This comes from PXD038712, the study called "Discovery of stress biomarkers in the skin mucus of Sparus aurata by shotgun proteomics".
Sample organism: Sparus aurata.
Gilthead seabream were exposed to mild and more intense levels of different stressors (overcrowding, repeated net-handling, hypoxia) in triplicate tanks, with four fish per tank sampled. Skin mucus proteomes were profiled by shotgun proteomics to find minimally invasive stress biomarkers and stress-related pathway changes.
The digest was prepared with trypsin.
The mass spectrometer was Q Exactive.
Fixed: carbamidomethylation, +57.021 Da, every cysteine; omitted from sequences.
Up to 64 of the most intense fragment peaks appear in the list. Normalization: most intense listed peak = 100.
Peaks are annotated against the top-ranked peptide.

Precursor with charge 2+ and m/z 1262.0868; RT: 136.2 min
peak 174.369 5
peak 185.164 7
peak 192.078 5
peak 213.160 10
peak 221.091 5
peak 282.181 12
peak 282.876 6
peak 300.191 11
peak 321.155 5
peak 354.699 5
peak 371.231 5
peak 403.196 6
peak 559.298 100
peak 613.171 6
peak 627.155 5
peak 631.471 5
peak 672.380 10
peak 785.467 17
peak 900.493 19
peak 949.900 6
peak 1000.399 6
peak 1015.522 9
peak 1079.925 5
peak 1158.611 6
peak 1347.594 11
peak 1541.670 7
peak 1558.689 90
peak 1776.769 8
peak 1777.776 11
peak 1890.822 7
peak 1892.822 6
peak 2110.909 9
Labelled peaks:
559.298	y4
672.380	y5
785.467	y6
900.493	y7
1015.522	y8
1347.594	y11
1558.689	y13
1776.769	y15
1890.822	y16
2110.909	y18
213.160	b2
300.191	b3
1541.670	y13-NH3
282.181	b3-H2O
185.164	a2
221.091	int. GY
1777.776	y15 13C
Assignment: IVSIGYNSMPNGCDDDLLPWTR
Confidence: 0.99
Next best: nothing close
Modified residues: only the fixed ones
Theoretical neutral mass: 2522.1570 Da
Precursor mass error: +0.8 ppm
Explained intensity: 80%
Backbone bonds with an ion: 12 of 21
From protein: Deoxycytidylate deaminase (A0A671VX37)
Protein positions: 49-70
Organism: Sparus aurata
Neutral mass: 2522.159 Da